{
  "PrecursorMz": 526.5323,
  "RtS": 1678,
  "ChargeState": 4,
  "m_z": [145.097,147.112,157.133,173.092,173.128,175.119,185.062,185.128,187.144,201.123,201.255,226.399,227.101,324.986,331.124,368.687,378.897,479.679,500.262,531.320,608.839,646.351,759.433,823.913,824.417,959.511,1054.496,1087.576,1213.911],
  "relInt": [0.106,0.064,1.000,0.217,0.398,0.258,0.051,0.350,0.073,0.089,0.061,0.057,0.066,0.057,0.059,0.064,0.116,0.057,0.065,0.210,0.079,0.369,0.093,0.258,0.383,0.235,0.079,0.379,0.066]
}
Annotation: 157.133 -> a2 | 173.128 -> int(TV-CO) | 824.417 -> y14 2+ iso1 | 1087.576 -> y9 | 646.351 -> y5 | 185.128 -> b2 | 823.913 -> y14 2+ | 175.119 -> y1 | 959.511 -> y8 | 173.092 -> int(AT) | 531.320 -> y4 | 145.097 -> int(AT-CO) | 759.433 -> y6 | 201.123 -> int(TV) | 331.124 -> int(SEN)
Leading candidate: AIATVSENTKQEAIDEVKR with an M+1 precursor 0.90
Calculated monoisotopic mass: 2101.1015 Da
Matched intensity: 82%
Cleavages seen: 8 of 18
Source protein: Rab GTPase-binding effector protein 1 (RABEP1, Q15276)
Location: 90-108
Measured neutral mass: 2102.100 Da (M+1 peak)
Residues whose order the peaks leave open: A1-I2, A3-V5, S6-K10, E12-A13, E16-K18

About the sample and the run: Derived from Homo sapiens. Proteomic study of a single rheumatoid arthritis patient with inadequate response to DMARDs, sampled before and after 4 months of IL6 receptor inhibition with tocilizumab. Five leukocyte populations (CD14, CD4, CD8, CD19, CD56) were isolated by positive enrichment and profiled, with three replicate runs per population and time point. Conditions of this sample: clinical group: rheumatoid arthritis; material: CD4+ T cells; treatment: tocilizumab; time: 4 months; method: LC-MS/MS Q Exactive. Digestion enzyme: trypsin. Peptide fragmentation: HCD.